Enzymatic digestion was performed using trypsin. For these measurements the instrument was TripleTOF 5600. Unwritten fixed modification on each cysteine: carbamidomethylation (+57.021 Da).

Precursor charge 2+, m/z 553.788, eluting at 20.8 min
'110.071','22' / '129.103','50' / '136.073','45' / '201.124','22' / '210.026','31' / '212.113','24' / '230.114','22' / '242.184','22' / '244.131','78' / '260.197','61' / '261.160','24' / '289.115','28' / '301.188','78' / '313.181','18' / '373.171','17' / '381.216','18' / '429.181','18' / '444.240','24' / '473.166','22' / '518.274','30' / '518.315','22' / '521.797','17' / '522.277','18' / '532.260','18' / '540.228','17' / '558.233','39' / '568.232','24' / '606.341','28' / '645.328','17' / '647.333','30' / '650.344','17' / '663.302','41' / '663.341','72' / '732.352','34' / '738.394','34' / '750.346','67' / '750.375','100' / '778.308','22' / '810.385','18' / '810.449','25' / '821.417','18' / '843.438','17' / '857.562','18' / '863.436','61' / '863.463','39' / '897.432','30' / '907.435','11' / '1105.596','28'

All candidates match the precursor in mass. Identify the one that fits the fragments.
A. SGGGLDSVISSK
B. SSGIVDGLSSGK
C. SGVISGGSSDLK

Answer: C
Count of matched b and y ions: 0 for A, 2 for B and 8 for C.

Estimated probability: 99%
Labelled peaks:
260.197  y2 +LK
663.341  y7
750.375  y8 +S
863.436  y9 +I
244.131  b3 +SGV
444.240  b5 +IS
645.328  b8 +GGS
732.352  b9 +S
129.103  y1-H2O
532.260  y5-NH3
289.115  internal SGGS